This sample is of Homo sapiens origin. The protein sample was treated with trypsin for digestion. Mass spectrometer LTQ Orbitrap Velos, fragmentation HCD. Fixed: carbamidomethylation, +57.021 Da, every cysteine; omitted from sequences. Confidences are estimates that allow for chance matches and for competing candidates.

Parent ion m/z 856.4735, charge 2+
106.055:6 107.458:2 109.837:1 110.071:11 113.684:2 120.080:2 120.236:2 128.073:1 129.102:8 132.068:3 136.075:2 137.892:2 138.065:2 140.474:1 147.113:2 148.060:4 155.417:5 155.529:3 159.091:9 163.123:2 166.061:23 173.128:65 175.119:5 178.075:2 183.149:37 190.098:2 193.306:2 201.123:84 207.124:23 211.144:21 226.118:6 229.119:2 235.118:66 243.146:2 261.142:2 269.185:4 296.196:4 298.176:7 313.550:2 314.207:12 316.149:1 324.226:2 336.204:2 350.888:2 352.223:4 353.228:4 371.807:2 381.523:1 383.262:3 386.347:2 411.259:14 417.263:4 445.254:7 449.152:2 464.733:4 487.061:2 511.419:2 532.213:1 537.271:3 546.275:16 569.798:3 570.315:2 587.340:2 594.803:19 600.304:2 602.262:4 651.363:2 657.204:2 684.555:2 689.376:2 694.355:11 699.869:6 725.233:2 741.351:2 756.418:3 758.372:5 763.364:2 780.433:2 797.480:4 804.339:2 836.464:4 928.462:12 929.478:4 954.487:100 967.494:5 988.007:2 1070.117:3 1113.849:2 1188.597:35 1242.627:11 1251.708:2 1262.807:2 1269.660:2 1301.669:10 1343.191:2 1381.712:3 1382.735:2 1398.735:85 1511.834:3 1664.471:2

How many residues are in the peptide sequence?
Residues: 15.

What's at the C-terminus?
E = glutamate.

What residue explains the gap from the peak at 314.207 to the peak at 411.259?
That is a gap of 97.052, so it matches proline (P) (residue mass 97.053).

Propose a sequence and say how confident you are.
  SIIPLPHPVRPEDIE 99%

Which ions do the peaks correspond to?
148.06,y1
261.14,y2
602.26,y5
758.37,y6
954.49,y8
546.28,y9 2+
1188.60,y10
594.80,y10 2+
1301.67,y11
1398.74,y12
699.87,y12 2+
1511.83,y13
756.42,y13 2+
201.12,b2
314.21,b3
411.26,b4
537.27,y9-H2O 2+
1381.71,y12-NH3
296.20,b3-H2O
173.13,a2
383.26,a4
183.15,IP-CO internal
207.12,PH-CO internal
211.14,IP internal
229.12,DI internal
235.12,PH internal
324.23,IIP internal
353.23,PVR internal
445.25,PLPH internal
587.34,PHPVR internal
694.36,PVRPED internal
110.07,immonium H

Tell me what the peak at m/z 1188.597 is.
The ion at m/z 1188.597 is y10, corresponding to the last 10 residues (PHPVRPEDIE), charge 1+.

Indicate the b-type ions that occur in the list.
b2, b3 and b4.

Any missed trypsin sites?
Missed sites: 0.